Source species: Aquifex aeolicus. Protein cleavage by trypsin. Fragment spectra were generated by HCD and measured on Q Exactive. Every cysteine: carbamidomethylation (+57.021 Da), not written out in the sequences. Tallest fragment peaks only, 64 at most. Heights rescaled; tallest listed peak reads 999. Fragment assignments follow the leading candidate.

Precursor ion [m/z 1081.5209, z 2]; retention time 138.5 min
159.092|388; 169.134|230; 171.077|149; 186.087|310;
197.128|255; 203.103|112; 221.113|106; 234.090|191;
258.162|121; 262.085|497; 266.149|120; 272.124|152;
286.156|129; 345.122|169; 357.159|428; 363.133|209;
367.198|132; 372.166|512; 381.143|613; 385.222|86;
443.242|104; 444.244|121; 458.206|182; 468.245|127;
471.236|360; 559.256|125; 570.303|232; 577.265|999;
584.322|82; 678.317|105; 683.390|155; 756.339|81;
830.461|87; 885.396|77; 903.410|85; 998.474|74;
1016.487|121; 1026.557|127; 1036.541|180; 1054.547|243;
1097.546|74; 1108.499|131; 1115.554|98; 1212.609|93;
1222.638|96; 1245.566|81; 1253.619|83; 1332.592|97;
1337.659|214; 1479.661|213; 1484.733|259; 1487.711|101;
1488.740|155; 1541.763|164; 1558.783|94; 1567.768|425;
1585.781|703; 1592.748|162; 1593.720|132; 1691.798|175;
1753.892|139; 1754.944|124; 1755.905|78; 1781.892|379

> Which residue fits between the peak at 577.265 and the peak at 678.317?
The peaks are 101.052 apart, matching threonine (T) with residue mass 101.048.

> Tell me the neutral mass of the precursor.
Computed: 2161.027 Da. Method: (m/z − 1.00728) × 2.

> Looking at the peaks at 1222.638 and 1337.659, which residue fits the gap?
The spacing comes out at 115.021. That corresponds to aspartate (D), residue mass 115.027.

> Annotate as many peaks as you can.
y2 +TT (221.113); y3 +C (381.143); y5 +PV (577.265); y6 +T (678.317); y10 (1108.499); y11 +H (1245.566); y12 +S (1332.592); y13 +F (1479.661); y14 +L (1592.748); y15 +V (1691.798); b2 +GQ (186.087); b3 +W (372.166); b4 +V (471.236); b5 +V (570.303); b6 +L (683.390); b7 +F (830.461); b9 +SH (1054.547); b11 +PA (1222.638); b12 +D (1337.659); b13 +F (1484.733); b14 +T (1585.781); b16 +PV (1781.892); y2-H2O (203.103); y3-H2O (363.133); y5-H2O (559.256); b9-H2O (1036.541); b14-H2O (1567.768); a4 (443.242); a9 (1026.557); int PV-CO (169.134); int PV (197.128); int CT-CO (234.090); int WV-CO (258.162); int CT (262.085); int WV (286.156); int PVC (357.159); int WVV (385.222); int TPVC (458.206); W immonium (159.092)

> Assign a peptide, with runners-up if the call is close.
{"GQWVVLFSHPADFTPVCTT": "confident, 99%"}

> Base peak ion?
The ion at m/z 577.265 is y5, corresponding to the last 5 residues (PVCTT), charge 1+.

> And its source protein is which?
Peroxiredoxin (aq_858, O67024), residues 33 to 51.

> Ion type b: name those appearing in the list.
b2, b3, b4, b5, b6, b7, b9, b11, b12, b13, b14 and b16.

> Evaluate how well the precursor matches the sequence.
The calculated m/z equals 1081.5224; accordingly, the error equals -1.4 ppm.